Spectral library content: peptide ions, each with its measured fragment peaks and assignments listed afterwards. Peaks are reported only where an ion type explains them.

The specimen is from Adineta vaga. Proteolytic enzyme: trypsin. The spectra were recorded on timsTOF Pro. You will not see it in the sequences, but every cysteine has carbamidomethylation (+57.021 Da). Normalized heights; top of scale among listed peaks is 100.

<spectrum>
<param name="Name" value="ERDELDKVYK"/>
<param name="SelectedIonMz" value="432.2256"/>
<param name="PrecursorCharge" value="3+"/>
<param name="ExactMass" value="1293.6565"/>
<mzs>244.129 269.121 269.174 292.167 310.175 343.200 383.168 401.179 409.245 426.224 493.254 502.225 506.263 512.212 530.222 537.342 625.293 643.304 652.373 758.331 765.453 886.422</mzs>
<intensities>8 13 21 9 25 16 20 18 23 18 9 45 7 28 100 17 15 34 17 83 9 19</intensities>
<annotation>"internal DK" "b2-17" "y4^2" "y2-18" "y2" "internal DKV" "b3-18" "b3" "y3" "precursor-18^3" "b8^2" "a4" "internal DKVY" "b4-18" "b4" "y4" "b5-18" "b5" "y5" "b6" "y6" "b7"</annotation>
</spectrum>
Estimated confidence: 99%

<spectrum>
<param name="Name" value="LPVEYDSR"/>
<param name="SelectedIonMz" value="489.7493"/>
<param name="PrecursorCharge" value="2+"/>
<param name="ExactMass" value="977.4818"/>
<mzs>262.152 310.212 326.171 360.152 377.178 433.207 439.257 507.210 523.219 540.241 604.263 651.270 669.284 691.289 717.345 750.344 751.332 768.352 848.375 865.406</mzs>
<intensities>19 2 3 3 4 33 2 2 2 27 7 9 100 2 2 1 2 92 2 38</intensities>
<annotation>"y2" "b3" "internal PVE" "y3-17" "y3" "y7^2" "b4" "internal VEYD" "y4-17" "y4" "internal PVEYD" "y5-18" "y5" "internal PVEYDS" "b6" "y6-18" "y6-17" "y6" "y7-17" "y7"</annotation>
</spectrum>
Estimated confidence: 99%

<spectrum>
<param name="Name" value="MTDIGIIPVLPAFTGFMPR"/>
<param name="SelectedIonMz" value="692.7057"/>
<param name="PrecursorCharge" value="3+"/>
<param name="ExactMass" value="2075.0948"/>
<mzs>272.171 286.138 348.120 399.222 503.250 512.259 518.233 603.318 607.303 613.299 631.314 708.352 716.402 726.382 744.397 841.452 855.417 926.457 940.527 1023.508 1332.703</mzs>
<intensities>8 13 22 10 6 22 18 6 59 10 55 66 11 9 45 8 41 32 13 100 11</intensities>
<annotation>"y2" "internal DIG" "b3" "internal DIGI" "y9-18^2" "y9^2" "b5" "a6" "y5" "b6-18" "b6" "y6" "a7" "b7-18" "b7" "b8" "y7" "y8" "b9" "y9" "y12"</annotation>
</spectrum>
Estimated confidence: 99%

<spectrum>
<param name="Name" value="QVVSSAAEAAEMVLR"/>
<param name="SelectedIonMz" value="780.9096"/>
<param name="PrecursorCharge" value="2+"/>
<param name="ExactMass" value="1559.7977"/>
<mzs>310.177 327.206 345.178 554.297 647.357 718.393 771.903 789.430 918.472 989.508 1060.548 1147.586 1234.613 1333.677</mzs>
<intensities>22 21 13 12 31 82 100 80 57 80 54 42 63 25</intensities>
<annotation>"b3-17" "b3" "internal VSSA" "b6-18" "y5" "y6" "precursor-18^2" "y7" "y8" "y9" "y10" "y11" "y12" "y13"</annotation>
</spectrum>
Estimated confidence: 99%

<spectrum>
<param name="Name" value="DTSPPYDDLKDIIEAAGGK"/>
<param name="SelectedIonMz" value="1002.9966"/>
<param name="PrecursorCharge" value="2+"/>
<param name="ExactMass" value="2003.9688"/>
<mzs>261.157 403.228 473.204 532.275 588.231 645.357 758.439 851.440 873.467 894.953 945.475 993.980 1114.664 1247.524</mzs>
<intensities>16 9 12 16 4 10 4 100 12 15 5 16 3 4</intensities>
<annotation>"y3" "y5" "internal PPYD" "y6" "internal PPYDD" "y7" "y8" "y16^2" "y9" "y17^2" "y18^2" "precursor-18^2" "y11" "b11"</annotation>
</spectrum>
Estimated confidence: 99%

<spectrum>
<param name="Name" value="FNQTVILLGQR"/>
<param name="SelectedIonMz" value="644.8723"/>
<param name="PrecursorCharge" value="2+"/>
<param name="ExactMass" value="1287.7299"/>
<mzs>234.125 243.110 262.117 360.199 373.152 390.179 473.213 473.285 474.199 491.225 505.314 572.282 573.268 586.366 590.295 686.354 699.451 703.377 798.519 899.569 1009.618 1010.603 1027.629</mzs>
<intensities>4 5 5 21 5 5 12 29 12 8 15 11 5 63 10 4 100 5 58 52 5 9 31</intensities>
<annotation>"a2" "internal NQ" "b2" "y3" "b3-17" "b3" "b4-18" "y4" "b4-17" "b4" "y9-18^2" "b5-18" "b5-17" "y5" "b5" "b6-17" "y6" "b6" "y7" "y8" "y9-18" "y9-17" "y9"</annotation>
</spectrum>
Estimated confidence: 99%